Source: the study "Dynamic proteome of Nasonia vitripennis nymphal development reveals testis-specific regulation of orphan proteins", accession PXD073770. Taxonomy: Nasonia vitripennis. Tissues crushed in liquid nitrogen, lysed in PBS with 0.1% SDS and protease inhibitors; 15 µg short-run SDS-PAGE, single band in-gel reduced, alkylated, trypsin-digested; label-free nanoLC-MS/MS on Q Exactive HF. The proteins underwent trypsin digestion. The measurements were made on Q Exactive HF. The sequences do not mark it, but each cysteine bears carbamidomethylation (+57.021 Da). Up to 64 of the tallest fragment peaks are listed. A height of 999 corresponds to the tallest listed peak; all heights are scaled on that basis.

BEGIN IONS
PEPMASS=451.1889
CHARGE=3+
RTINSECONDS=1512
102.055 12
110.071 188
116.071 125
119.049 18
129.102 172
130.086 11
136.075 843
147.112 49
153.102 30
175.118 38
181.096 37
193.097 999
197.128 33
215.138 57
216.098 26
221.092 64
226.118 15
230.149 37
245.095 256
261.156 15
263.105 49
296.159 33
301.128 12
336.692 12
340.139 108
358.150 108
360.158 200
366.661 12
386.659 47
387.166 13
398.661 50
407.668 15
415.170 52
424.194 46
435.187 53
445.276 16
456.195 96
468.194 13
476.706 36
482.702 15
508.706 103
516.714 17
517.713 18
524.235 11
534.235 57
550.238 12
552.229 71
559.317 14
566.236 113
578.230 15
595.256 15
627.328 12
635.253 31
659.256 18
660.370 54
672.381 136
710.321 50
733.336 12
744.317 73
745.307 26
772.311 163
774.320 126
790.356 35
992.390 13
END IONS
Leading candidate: GYGYHGYGHPM(ox)P (almost certain)
Modified residues: oxidation on M11 | Theoretical neutral mass: 1350.5452 Da | Bonds covered: 7 of 11 | Protein match: Uncharacterized protein (100118531, A0A7M6UVR8) | Residues: 187-198 | Taxon: Nasonia vitripennis | Measured neutral mass: 1350.545 Da | Cleavage: one end was not made by the enzyme | Order not fixed by the main ion series: G1-Y2, G3-Y4, Y7-H9
Interpreted peaks: 110.071 (imm(H)), 116.071 (y1), 136.075 (imm(Y)), 193.097 (a2), 221.092 (b2), 245.095 (y2-H2O), 263.105 (y2), 296.159 (y3-CH4SO), 301.128 (int. YH), 358.150 (int. GYH), 360.158 (y3), 415.170 (int. GYHG), 424.194 (y8-CH4SO^2), 456.195 (y8^2), 534.235 (y10-CH4SO^2), 550.238 (a5), 566.236 (y10^2), 578.230 (b5), 635.253 (b6), 710.321 (y7-CH4SO), 774.320 (y7), 992.390 (b9)